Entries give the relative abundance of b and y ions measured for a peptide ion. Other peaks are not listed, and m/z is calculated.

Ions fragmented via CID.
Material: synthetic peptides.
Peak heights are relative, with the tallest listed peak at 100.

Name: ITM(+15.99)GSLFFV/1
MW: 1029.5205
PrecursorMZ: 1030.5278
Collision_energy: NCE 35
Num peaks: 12
362.1744 5 b3
412.2231 1 y3
419.1959 5 b4
506.2279 5 b5
525.3071 1 y4
612.3392 2 y5
619.3120 39 b6
669.3607 10 y6
766.3804 100 b7
816.3961 35 y7
913.4488 87 b8
917.4437 5 y8

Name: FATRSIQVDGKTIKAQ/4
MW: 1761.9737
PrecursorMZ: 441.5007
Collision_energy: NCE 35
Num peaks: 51
147.0764 1 y1
218.1135 1 y2
219.1128 6 b2
230.1499 1 y4²⁺
238.6344 1 b4²⁺
249.1571 1 y7³⁺
280.6738 2 y5²⁺
282.1505 1 b5²⁺
320.5222 2 y9³⁺
338.6925 2 b6²⁺
344.7213 1 y6²⁺
346.2085 1 y3
363.2084 1 y10³⁺
373.2320 28 y7²⁺
400.9031 1 y11³⁺
401.8875 1 b11³⁺
402.7218 5 b7²⁺
430.7455 5 y8²⁺
452.2560 1 b8²⁺
459.2926 2 y4
473.2648 1 b13³⁺
476.2616 2 b4
480.2797 6 y9²⁺
481.9474 2 y13³⁺
509.7694 14 b9²⁺
515.6300 100 y14³⁺
515.9631 100 b14³⁺
538.2802 1 b10²⁺
539.3090 21 y15³⁺
539.6422 40 b15³⁺
544.3090 13 y10²⁺
560.3402 5 y5
563.2936 1 b5
600.8510 1 y11²⁺
602.3276 1 b11²⁺
644.3670 1 y12²⁺
652.8515 1 b12²⁺
676.3777 2 b6
688.4352 1 y6
709.3936 1 b13²⁺
722.4175 1 y13²⁺
745.4567 1 y7
773.4410 1 b14²⁺
804.4363 1 b7
808.4600 1 y15²⁺
808.9596 1 b15²⁺
860.4836 1 y8
903.5047 1 b8
959.5520 1 y9
1018.5316 1 b9
1075.5531 1 b10

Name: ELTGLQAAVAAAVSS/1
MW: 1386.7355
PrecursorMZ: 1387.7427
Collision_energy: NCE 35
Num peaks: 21
401.2031 1 b4
434.2245 1 y5
505.2617 1 y6
514.2871 1 b5
604.3301 1 y7
642.3457 1 b6
675.3672 1 y8
713.3828 2 b7
746.4043 1 y9
784.4199 4 b8
874.4629 1 y10
883.4883 13 b9
954.5255 17 b10
987.5469 1 y11
1025.5626 29 b11
1044.5684 1 y12
1096.5997 59 b12
1145.6161 1 y13
1195.6681 100 b13
1258.7002 1 y14
1282.7002 49 b14

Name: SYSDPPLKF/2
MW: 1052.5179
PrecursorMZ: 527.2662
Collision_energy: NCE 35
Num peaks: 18
166.0863 38 y1
251.1026 11 b2
294.1812 12 y2
301.1891 3 y5²⁺
338.1347 3 b3
402.2185 5 y7²⁺
407.2653 4 y3
444.7267 100 b8²⁺
453.1616 46 b4
504.3181 26 y4
550.2144 4 b5
601.3708 26 y5
647.2672 26 b6
716.3978 7 y6
760.3512 17 b7
803.4298 21 y7
888.4462 38 b8
966.4931 1 y8

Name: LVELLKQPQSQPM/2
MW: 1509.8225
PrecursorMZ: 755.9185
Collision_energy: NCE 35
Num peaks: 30
213.1598 1 b2
247.1111 33 y2
342.2024 5 b3
375.1697 2 y3
455.2864 11 b4
461.2920 1 b8²⁺
462.2017 2 y4
472.2369 1 y8²⁺
525.3213 1 b9²⁺
528.7789 1 y9²⁺
568.3705 34 b5
585.3210 1 y10²⁺
590.2603 2 y5
632.8666 9 b11²⁺
649.8423 5 y11²⁺
681.3930 4 b12²⁺
687.3130 57 y6
696.4655 18 b6
699.3765 1 y12²⁺
815.3716 34 y7
824.5240 52 b7
921.5768 2 b8
943.4666 40 y8
1049.6354 9 b9
1056.5507 12 y9
1136.6674 10 b10
1169.6348 4 y10
1264.7260 100 b11
1298.6772 2 y11
1361.7787 1 b12

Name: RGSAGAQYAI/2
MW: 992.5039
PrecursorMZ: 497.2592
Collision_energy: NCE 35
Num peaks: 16
203.1390 5 y2
214.1299 1 b2
301.1619 1 b3
314.6617 1 b7²⁺
366.2024 6 y3
372.1990 1 b4
396.1934 22 b8²⁺
429.2205 1 b5
431.7119 100 b9²⁺
565.2980 1 y5
622.3195 1 y6
628.3162 11 b7
693.3566 1 y7
780.3887 1 y8
791.3795 16 b8
862.4166 22 b9

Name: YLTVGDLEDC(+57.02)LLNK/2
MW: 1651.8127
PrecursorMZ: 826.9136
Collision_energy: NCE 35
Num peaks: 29
261.1557 10 y2
277.1547 9 b2
374.2398 12 y3
378.2024 13 b3
446.2157 1 y7²⁺
477.2708 6 b4
487.3239 6 y4
534.2922 4 b5
560.2712 1 y9²⁺
638.3161 8 y11²⁺
647.3545 15 y5
649.3192 8 b6
688.8400 66 y12²⁺
745.3820 19 y13²⁺
762.3815 33 y6
762.4033 33 b7
891.4241 44 y7
891.4458 44 b8
1004.5081 22 y8
1006.4728 10 b9
1119.5350 21 y9
1166.5034 4 b10
1176.5565 100 y10
1275.6249 24 y11
1279.5875 8 b11
1376.6726 26 y12
1392.6715 9 b12
1489.7567 3 y13
1506.7145 7 b13

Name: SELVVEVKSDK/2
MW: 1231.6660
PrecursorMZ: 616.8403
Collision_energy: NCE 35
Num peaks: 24
217.0819 22 b2
262.1397 1 y2
330.1660 38 b3
349.1718 14 y3
353.1925 1 y6²⁺
402.7267 6 y7²⁺
429.2344 24 b4
452.2609 5 y8²⁺
477.2667 9 y4
486.2740 1 b9²⁺
508.8029 63 y9²⁺
528.3028 7 b5
573.3243 2 y10²⁺
576.3351 18 y5
657.3454 10 b6
705.3777 43 y6
756.4138 8 b7
804.4462 100 y7
884.5088 2 b8
903.5146 43 y8
971.5408 2 b9
1016.5986 21 y9
1086.5677 11 b10
1145.6412 1 y10

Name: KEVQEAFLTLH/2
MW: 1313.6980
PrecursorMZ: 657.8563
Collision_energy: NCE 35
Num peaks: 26
258.1448 5 b2
269.1608 12 y2
343.1794 1 b6²⁺
351.2027 4 y6²⁺
357.2133 7 b3
370.2085 14 y3
416.7136 1 b7²⁺
473.2556 1 b8²⁺
479.7533 1 y8²⁺
483.2926 15 y4
485.2718 3 b4
523.7795 3 b9²⁺
529.2875 1 y9²⁺
580.3215 1 b10²⁺
614.3144 9 b5
630.3610 23 y5
685.3515 10 b6
701.3981 24 y6
830.4407 21 y7
832.4199 17 b7
945.5040 27 b8
958.4993 15 y8
1046.5516 28 b9
1057.5676 35 y9
1159.6357 100 b10
1186.6102 31 y10

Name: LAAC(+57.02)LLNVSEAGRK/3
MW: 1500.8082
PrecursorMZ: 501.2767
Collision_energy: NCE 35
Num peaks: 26
147.1128 1 y1
185.1284 6 b2
216.1399 1 y4²⁺
256.1656 1 b3
280.6612 1 y5²⁺
303.2139 1 y2
324.1772 1 y6²⁺
360.2354 1 y3
373.7114 1 y7²⁺
416.1962 1 b4
430.7329 2 y8²⁺
487.2749 6 y9²⁺
529.2803 1 b5
543.8170 7 y10²⁺
560.3151 1 y5
623.8323 17 y11²⁺
642.3643 1 b6
647.3471 1 y6
659.3508 100 y12²⁺
694.8694 24 y13²⁺
746.4155 1 y7
756.4073 1 b7
855.4757 1 b8
860.4584 1 y8
973.5425 1 y9
1071.5503 1 b10